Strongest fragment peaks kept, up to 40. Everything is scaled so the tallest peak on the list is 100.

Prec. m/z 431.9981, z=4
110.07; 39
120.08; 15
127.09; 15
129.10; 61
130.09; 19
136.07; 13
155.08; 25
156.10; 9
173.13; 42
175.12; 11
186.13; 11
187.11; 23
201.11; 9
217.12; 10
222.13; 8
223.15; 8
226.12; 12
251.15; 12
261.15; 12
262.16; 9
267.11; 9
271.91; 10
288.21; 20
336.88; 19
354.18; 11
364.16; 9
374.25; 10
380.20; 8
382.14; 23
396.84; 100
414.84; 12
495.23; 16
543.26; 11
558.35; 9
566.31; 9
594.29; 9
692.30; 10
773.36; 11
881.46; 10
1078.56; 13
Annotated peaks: imm H 110.07, imm F 120.08, y1-18 129.10, y1-17 130.09, a2 173.13, y3 374.25
Match: SLKKGPFVDEHLLNK
ID confidence: toss-up, 60%
Runners-up: none of these, toss-up, 40%
Measured neutral mass: 1723.963 Da

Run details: This one is from Corynebacterium glutamicum ATCC 13032. The sample: strain: ATCC 13032; genotype: wild type; material: cells; medium: glucose minimal medium; time: late exponential phase; treatment: regular iron; dose: 36 µM iron. The digesting enzyme was trypsin. Measured on TripleTOF 6600.